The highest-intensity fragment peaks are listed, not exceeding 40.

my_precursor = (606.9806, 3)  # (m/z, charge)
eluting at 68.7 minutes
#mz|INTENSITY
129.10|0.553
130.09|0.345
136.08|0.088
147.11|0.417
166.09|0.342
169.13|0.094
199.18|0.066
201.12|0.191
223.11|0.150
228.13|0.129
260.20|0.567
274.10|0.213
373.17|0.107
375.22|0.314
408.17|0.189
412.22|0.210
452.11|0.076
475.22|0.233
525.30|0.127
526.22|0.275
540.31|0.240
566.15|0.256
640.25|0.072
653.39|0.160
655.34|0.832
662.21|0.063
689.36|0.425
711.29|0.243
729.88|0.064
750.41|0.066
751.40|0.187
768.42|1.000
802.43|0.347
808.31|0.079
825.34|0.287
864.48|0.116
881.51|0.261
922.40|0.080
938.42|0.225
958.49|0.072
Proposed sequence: DLKPSNLLLNANC(+47.98)DLK (0.90)
PTMs: trioxidation on C13
Theoretical neutral mass: 1817.9193 Da
Error: +0.4 ppm
Share of listed intensity explained: 67%
Cleavages seen: 10 of 15
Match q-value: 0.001
Precursor neutral mass: 1817.920 Da
Interpreted peaks:
mz,ion
768.42,b7
655.34,b6
260.20,y2
129.10,y1-H2O
147.11,y1
130.09,y1-NH3
375.22,y3
825.34,y7
526.22,y4
881.51,b8
711.29,y6
938.42,y8
412.22,PSNL internal
201.12,a2
751.40,b7-NH3
228.13,NL internal
525.30,PSNLL internal
864.48,b8-NH3
808.31,y7-NH3
452.11,ANC(+47.98)D internal
640.25,y5
750.41,b7-H2O

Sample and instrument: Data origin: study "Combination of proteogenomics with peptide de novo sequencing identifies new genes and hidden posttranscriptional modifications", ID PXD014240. Material from Sordaria macrospora was analysed. The proteins were cleaved with trypsin.